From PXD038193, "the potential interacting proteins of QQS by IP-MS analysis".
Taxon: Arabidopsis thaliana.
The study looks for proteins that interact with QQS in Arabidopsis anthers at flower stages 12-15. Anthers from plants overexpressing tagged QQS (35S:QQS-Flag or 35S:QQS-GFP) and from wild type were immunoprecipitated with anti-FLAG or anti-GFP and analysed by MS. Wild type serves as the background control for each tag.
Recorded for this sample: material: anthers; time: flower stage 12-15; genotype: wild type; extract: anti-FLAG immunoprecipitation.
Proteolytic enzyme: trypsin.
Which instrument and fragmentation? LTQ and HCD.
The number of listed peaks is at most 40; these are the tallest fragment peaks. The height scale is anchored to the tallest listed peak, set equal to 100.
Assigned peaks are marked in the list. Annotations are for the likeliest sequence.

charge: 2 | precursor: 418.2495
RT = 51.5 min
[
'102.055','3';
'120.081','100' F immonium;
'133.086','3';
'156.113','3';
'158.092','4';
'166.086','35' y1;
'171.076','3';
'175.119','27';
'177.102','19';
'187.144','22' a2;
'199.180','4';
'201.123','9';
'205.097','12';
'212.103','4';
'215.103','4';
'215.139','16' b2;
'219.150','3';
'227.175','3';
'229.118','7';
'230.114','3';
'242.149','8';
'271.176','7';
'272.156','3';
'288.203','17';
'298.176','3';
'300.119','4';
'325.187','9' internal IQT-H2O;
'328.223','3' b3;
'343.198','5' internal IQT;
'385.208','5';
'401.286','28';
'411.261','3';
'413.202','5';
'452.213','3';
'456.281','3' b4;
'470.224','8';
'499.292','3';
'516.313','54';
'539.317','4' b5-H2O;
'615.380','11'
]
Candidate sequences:
1. TIIQTLF, doubtful, 30%
2. TLIQTLF, doubtful, 30%
3. TLLQTLF, doubtful, 30%
I/L variants: identical fragment masses.
Neutral mass: 834.484 Da